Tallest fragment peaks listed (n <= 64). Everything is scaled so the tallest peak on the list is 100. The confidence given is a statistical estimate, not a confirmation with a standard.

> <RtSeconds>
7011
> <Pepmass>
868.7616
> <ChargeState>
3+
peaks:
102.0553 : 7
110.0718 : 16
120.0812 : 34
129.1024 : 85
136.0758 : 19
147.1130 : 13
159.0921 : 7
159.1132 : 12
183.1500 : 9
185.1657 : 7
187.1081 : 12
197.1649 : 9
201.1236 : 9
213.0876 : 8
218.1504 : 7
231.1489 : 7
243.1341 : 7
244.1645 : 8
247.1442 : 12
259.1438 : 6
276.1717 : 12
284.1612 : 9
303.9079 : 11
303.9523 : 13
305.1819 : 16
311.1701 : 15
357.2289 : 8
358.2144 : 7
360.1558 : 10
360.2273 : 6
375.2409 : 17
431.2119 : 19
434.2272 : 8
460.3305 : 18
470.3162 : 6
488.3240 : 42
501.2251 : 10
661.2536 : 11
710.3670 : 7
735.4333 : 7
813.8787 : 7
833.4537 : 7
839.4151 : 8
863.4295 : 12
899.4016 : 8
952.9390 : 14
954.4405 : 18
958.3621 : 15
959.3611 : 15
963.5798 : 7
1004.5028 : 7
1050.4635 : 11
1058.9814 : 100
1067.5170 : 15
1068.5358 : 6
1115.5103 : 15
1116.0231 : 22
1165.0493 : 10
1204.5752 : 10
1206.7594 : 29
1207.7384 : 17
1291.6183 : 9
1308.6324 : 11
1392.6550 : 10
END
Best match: KFVIPDFMSFTSHIDELYESAK
Chance of being right: 0.99
Other possibilities: n/a
Elemental formula: C121H178N26O36S
Precursor mass error: +0.5 ppm
Matched intensity: 66%
Cleavages seen: 17 of 21
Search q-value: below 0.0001
Protein: Glutaminase kidney isoform, mitochondrial (Gls, D3Z7P3)
Protein positions: 223-244
Order not shown by the fragments: K1-F2, P5-D6, F7-M8, S9-F10
Annotated peaks: y1 (147.1130), y2 (218.1504), y3 (305.1819), y4 (434.2272), y6 (710.3670), y7 (839.4151), y8 (954.4405), y9 (1067.5170), y10 (1204.5752), y11 (1291.6183), y12 (1392.6550), y14++ (813.8787), y16++ (952.9390), y18++ (1058.9814), y19++ (1115.5103), y20++ (1165.0493), b2 (276.1717), b3 (375.2409), b4 (488.3240), b17++ (1004.5028), y1-H2O (129.1024), y2-NH3 (201.1236), y18-NH3++ (1050.4635), b2-NH3 (259.1438), b3-H2O (357.2289), b3-NH3 (358.2144), b4-H2O (470.3162), a4 (460.3305), int(PD) (213.0876), int(EL) (243.1341), int(FV) (247.1442), int(PDF) (360.1558), int(FVI) (360.2273), E immonium (102.0553), H immonium (110.0718), F immonium (120.0812), Y immonium (136.0758)

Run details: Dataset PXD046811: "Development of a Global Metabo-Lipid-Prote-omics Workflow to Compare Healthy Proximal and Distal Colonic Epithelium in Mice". Material from Mus musculus was analysed. Sample conditions: genotype: wild type; health: healthy. Protease used: trypsin. Which instrument and fragmentation? Q Exactive HF-X and HCD.